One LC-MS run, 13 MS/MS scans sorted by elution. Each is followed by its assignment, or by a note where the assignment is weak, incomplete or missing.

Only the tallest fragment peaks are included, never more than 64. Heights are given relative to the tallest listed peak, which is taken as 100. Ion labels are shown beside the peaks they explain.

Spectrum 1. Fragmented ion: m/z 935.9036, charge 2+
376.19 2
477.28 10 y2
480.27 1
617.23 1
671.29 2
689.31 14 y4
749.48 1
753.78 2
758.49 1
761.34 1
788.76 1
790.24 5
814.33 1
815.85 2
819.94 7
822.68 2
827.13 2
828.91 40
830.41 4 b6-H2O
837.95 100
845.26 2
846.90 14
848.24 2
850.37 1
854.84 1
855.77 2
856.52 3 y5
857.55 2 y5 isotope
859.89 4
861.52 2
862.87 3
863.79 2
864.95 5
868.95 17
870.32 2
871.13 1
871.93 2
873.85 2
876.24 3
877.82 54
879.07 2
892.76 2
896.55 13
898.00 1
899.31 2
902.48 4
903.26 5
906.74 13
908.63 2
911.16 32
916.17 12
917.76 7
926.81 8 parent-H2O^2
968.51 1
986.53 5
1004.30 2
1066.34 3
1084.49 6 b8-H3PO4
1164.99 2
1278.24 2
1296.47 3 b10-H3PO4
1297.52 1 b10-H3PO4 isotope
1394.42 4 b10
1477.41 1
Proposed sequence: [TMT6plex]-YSHSGSS[Phospho]S[Phospho]PDTK[TMT6plex]
Match probability: 0.45
Other possibilities: [TMT6plex]-YSHSGS[Phospho]SS[Phospho]PDTK[TMT6plex] (0.35); [TMT6plex]-YSHS[Phospho]GSSS[Phospho]PDTK[TMT6plex] (0.20)
Positional isomers that this scan does not fully resolve.
Organism: Homo sapiens

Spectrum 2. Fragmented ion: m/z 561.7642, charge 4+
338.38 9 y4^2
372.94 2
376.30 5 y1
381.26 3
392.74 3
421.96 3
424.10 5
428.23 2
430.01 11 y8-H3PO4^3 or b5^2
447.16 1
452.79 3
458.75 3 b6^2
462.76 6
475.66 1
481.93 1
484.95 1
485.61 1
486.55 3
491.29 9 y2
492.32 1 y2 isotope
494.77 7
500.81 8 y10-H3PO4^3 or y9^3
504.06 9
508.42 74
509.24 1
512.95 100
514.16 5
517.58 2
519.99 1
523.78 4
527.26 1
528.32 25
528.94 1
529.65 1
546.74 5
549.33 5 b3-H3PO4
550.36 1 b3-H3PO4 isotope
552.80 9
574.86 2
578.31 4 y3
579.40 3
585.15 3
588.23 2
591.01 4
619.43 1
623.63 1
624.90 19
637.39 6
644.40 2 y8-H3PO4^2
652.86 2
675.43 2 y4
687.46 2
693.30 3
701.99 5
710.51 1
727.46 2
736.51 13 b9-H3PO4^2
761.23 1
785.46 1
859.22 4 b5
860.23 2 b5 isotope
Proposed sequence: [TMT6plex]-SYS[Phospho]PDGK[TMT6plex]ES[Phospho]PSDK[TMT6plex]
Match probability: 0.80
Other possibilities: [TMT6plex]-S[Phospho]YSPDGK[TMT6plex]ES[Phospho]PSDK[TMT6plex] (0.15)
Positional isomers that this scan does not fully resolve.
Organism: Homo sapiens

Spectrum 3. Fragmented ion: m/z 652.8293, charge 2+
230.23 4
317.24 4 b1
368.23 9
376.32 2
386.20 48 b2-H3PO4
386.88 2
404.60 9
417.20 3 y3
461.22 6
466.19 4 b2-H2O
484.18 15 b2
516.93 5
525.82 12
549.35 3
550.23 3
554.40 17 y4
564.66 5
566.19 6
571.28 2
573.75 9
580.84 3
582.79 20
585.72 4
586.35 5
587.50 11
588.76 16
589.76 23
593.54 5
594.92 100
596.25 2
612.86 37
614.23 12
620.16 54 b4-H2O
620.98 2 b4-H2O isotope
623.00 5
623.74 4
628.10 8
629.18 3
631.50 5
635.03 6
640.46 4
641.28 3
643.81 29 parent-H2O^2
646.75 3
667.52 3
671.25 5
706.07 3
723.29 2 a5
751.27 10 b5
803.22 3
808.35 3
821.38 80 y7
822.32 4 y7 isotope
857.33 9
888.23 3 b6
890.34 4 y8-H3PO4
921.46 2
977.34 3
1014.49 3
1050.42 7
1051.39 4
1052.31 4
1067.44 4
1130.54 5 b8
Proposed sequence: [TMT6plex]-SS[Phospho]PGIHLER
Match probability: 0.99
PTMs: a TMT 6/10/11-plex tag on the N-terminus and phosphorylation on S2
Formula: C50[13C]4H91N15[15N]O19P
Precursor mass error: -3.7 ppm
Organism: Homo sapiens

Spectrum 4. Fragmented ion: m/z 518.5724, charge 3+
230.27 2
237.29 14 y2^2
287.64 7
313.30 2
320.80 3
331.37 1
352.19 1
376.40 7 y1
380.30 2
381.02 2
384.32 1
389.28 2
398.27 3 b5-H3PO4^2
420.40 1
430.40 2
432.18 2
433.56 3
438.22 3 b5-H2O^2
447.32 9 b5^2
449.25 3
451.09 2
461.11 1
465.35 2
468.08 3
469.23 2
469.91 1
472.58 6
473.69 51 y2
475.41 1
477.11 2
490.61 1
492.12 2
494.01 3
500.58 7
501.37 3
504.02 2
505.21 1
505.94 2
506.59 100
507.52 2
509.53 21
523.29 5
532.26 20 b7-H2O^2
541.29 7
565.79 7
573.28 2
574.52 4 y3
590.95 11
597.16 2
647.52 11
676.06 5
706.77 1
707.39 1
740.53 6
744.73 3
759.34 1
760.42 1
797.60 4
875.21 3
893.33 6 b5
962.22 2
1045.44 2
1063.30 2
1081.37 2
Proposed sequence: [TMT6plex]-S[Phospho]MS[Phospho]PTSTPK[TMT6plex]
Match probability: 0.95
PTMs: a TMT 6/10/11-plex tag on the N-terminus, phosphorylation on S1, phosphorylation on S3 and a TMT 6/10/11-plex tag on K9
Formula: C54[13C]8H108N12[15N]2O25P2S
Precursor mass error: -3.9 ppm
Organism: Homo sapiens

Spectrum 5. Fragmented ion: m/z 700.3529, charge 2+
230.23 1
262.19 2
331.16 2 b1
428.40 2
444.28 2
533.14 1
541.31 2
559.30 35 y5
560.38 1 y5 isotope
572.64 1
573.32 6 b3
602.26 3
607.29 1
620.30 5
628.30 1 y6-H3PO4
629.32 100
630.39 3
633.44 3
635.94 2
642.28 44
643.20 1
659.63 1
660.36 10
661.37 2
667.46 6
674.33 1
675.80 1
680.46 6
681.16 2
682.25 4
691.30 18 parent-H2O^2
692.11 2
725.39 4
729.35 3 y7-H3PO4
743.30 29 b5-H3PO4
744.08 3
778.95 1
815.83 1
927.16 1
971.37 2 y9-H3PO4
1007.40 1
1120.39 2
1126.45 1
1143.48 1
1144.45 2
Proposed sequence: [TMT6plex]-TIETS[Phospho]PSLSR
Match probability: 0.98
PTMs: a TMT 6/10/11-plex tag on the N-terminus and phosphorylation on S5
Formula: C53[13C]4H100N14[15N]O23P
Precursor mass error: -3.3 ppm
Organism: Homo sapiens

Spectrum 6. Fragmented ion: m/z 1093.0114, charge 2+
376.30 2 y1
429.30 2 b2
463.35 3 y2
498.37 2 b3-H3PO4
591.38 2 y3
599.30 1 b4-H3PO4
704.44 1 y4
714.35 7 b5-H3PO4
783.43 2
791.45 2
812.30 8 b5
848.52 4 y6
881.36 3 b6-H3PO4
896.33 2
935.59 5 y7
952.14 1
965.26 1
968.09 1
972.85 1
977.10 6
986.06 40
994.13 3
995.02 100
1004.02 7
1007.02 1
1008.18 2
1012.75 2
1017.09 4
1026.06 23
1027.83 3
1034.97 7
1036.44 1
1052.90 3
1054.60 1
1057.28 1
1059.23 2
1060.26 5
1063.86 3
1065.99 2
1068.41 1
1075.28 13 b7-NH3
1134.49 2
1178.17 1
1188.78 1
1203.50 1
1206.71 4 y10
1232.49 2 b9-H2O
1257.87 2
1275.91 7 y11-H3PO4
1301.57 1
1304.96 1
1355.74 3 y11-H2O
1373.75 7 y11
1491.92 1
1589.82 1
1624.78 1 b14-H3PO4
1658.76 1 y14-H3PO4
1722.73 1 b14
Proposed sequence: [TMT6plex]-AQS[Phospho]TDS[Phospho]LGTSGSLQSK[TMT6plex]
Match probability: 0.95
PTMs: a TMT 6/10/11-plex tag on the N-terminus, phosphorylation on S3, phosphorylation on S6 and a TMT 6/10/11-plex tag on K16
Formula: C78[13C]8H149N21[15N]2O38P2
Precursor mass error: -1.6 ppm
Organism: Homo sapiens

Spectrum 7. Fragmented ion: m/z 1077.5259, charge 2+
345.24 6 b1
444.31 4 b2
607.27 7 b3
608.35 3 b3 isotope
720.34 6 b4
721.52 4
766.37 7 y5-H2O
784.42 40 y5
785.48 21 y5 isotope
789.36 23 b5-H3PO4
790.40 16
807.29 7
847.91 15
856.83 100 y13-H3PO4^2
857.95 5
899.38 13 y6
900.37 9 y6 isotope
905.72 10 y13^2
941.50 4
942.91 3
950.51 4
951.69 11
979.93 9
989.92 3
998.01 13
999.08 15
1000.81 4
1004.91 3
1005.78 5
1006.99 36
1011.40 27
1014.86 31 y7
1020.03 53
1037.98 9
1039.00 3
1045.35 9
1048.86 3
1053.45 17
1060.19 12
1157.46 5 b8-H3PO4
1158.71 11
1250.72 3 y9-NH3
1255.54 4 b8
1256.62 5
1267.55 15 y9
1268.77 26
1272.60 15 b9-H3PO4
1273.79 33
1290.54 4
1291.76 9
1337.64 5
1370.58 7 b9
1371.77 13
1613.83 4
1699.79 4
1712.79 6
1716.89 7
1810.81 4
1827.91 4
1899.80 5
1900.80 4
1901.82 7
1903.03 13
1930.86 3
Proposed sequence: [TMT6plex]-DVYLS[Phospho]PRDDGYSTK[TMT6plex]
Match probability: 0.99
PTMs: a TMT 6/10/11-plex tag on the N-terminus, phosphorylation on S5 and a TMT 6/10/11-plex tag on K14
Formula: C86[13C]8H147N20[15N]2O33P
Precursor mass error: -3.5 ppm

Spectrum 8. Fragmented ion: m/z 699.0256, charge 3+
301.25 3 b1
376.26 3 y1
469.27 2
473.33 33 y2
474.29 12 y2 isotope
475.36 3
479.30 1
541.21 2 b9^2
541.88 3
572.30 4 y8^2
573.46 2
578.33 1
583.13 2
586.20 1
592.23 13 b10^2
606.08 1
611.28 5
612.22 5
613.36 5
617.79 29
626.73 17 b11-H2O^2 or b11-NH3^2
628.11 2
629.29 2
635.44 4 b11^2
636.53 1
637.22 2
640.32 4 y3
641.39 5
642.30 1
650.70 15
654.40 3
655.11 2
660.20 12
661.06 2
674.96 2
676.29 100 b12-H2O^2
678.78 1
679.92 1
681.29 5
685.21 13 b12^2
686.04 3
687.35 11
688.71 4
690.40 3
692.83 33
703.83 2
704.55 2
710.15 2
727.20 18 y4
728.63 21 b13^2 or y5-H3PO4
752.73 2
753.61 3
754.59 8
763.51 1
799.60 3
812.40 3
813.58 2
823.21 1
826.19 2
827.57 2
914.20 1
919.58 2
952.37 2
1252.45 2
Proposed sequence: [TMT6plex]-APAGPSLEETSVSS[Phospho]PK[TMT6plex]
Match probability: 0.98
PTMs: a TMT 6/10/11-plex tag on the N-terminus, phosphorylation on S14 and a TMT 6/10/11-plex tag on K16
Formula: C82[13C]8H150N19[15N]2O33P
Precursor mass error: -4.9 ppm
Organism: Homo sapiens

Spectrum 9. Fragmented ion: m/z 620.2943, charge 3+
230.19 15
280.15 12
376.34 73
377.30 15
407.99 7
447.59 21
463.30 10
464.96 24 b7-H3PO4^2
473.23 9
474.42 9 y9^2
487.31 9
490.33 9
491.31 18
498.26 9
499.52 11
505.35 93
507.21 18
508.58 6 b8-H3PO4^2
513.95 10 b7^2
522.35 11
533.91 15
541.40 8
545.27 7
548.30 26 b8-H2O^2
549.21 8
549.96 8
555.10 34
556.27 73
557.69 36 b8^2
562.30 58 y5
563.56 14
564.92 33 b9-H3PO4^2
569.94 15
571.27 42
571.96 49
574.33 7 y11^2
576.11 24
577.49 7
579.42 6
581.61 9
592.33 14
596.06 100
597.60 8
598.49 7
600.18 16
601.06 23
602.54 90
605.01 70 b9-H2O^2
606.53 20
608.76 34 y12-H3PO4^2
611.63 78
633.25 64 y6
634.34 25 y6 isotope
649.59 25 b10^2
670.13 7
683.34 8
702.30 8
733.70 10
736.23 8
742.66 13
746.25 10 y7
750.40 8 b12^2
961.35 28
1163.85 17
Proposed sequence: [TMT6plex]-DISS[Phospho]SLNSLADSNAR
Match probability: 0.55
Other possibilities: [TMT6plex]-DIS[Phospho]SSLNSLADSNAR (0.20); [TMT6plex]-DISSS[Phospho]LNSLADSNAR (0.15); none of these (0.10)
Positional isomers that this scan does not fully resolve.
Organism: Homo sapiens

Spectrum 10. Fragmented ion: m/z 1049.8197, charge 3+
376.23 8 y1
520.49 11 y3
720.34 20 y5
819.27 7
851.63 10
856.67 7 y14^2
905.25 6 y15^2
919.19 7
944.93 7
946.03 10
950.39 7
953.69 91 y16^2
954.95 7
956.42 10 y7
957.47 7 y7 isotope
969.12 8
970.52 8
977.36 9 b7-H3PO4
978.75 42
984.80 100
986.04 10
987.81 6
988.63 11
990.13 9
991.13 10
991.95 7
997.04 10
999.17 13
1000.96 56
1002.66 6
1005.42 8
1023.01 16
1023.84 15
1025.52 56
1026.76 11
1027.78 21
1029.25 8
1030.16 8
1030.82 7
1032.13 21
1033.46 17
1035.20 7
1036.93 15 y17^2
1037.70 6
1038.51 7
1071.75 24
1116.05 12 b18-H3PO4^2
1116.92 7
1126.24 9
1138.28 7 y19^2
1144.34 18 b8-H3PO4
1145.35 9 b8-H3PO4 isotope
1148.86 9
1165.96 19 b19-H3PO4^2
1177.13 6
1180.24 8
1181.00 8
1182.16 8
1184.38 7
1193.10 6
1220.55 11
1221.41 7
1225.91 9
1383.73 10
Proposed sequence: [TMT6plex]-LEAS[Phospho]YSDS[Phospho]PPGEEDLLVHVAEGSK[TMT6plex]
Match probability: 0.55
Other possibilities: [TMT6plex]-LEASYS[Phospho]DS[Phospho]PPGEEDLLVHVAEGSK[TMT6plex] (0.25); [TMT6plex]-LEASY[Phospho]SDS[Phospho]PPGEEDLLVHVAEGSK[TMT6plex] (0.05); none of these (0.15)
Positional isomers that this scan does not fully resolve.
Organism: Homo sapiens

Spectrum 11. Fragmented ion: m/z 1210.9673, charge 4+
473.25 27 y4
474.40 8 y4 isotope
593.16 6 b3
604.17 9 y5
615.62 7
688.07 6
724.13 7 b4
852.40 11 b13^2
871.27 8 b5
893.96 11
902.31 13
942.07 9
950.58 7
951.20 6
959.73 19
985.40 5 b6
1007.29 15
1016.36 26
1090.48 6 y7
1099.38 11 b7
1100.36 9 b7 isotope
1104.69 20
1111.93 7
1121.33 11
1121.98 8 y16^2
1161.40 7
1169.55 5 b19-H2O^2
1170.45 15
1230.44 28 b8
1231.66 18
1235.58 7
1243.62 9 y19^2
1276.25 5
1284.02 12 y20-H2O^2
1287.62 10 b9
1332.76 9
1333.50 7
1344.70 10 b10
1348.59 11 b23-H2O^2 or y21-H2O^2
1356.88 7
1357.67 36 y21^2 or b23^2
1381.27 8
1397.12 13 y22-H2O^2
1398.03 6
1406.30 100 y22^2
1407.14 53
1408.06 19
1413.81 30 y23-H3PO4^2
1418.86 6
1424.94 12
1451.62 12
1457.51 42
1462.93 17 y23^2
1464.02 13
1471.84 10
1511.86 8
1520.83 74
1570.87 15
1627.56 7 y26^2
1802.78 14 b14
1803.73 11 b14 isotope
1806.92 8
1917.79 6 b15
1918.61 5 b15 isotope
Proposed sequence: [TMT6plex]-FSEMM[Oxidation]NNMGGDEDVDLPEVDGADDDS[Phospho]QDS[Phospho]DDEK[TMT6plex]MPDLE
Match probability: 0.65
Other possibilities: [TMT6plex]-FSEM[Oxidation]MNNMGGDEDVDLPEVDGADDDS[Phospho]QDS[Phospho]DDEK[TMT6plex]MPDLE (0.30)
Positional isomers that this scan does not fully resolve.
Organism: Homo sapiens

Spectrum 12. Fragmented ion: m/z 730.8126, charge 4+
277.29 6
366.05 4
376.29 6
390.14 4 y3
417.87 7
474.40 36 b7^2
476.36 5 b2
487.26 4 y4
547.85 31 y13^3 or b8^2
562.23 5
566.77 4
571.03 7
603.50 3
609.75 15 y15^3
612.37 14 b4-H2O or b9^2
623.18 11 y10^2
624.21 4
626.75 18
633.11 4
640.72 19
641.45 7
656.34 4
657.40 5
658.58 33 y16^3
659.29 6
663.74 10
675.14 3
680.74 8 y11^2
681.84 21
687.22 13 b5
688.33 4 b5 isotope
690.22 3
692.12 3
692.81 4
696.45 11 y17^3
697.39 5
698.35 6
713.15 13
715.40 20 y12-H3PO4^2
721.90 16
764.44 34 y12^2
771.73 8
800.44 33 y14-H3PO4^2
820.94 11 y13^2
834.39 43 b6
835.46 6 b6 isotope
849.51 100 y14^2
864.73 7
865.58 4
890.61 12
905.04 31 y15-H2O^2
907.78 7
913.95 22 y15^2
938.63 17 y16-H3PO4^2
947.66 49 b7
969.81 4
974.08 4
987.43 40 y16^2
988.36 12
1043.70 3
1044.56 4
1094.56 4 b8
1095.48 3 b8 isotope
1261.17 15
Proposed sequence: [TMT6plex]-DMPGGFLFEGLS[Phospho]DDEDDFHPNTR
Match probability: 0.99
PTMs: a TMT 6/10/11-plex tag on the N-terminus and phosphorylation on S12
Formula: C121[13C]4H180N30[15N]O46PS
Precursor mass error: -1.7 ppm
Organism: Homo sapiens

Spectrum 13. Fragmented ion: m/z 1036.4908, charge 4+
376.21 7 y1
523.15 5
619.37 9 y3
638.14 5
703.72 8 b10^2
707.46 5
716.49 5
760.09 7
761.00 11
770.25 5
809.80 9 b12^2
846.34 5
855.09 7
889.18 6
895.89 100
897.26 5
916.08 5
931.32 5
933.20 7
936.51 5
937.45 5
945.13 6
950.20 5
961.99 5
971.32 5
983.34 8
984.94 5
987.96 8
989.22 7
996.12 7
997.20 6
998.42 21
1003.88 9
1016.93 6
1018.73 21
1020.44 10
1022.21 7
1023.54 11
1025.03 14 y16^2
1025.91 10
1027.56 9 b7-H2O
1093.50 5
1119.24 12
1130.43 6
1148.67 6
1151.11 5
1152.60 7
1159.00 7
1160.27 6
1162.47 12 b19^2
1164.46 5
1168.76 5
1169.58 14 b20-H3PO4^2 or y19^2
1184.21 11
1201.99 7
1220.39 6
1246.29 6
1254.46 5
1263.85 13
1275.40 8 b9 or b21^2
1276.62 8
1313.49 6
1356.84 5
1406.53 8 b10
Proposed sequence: [TMT6plex]-EGS[Phospho]AFEDDDMLVSTTTSNLLLESEQSTSNLNEK[TMT6plex]
Match probability: 0.90
PTMs: a TMT 6/10/11-plex tag on the N-terminus, phosphorylation on S3 and a TMT 6/10/11-plex tag on K33
Formula: C164[13C]8H279N40[15N]2O71PS
Precursor mass error: +3.9 ppm
Organism: Homo sapiens

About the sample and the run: Organism: Homo sapiens. The study examines how short (3 h) amino acid withdrawal remodels the phosphoproteome of cytosolic and nuclear fractions of HEK293T cells. Fractionated samples from fed and starved cells were combined by TMT labelling, enriched for phosphopeptides and split into high-pH fractions. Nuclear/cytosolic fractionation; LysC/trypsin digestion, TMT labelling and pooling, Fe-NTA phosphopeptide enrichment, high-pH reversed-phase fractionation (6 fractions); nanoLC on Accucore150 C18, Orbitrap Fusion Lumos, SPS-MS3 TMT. Sample conditions: strain: HEK293T; material: cells; extract: phosphopeptide enrichment (Fe-NTA); fraction: 4. Protein digestion was performed with trypsin. The mass spectrometer used was Orbitrap Fusion Lumos, with CID as the fragmentation method. Fragment tolerance: 0.5 m/z.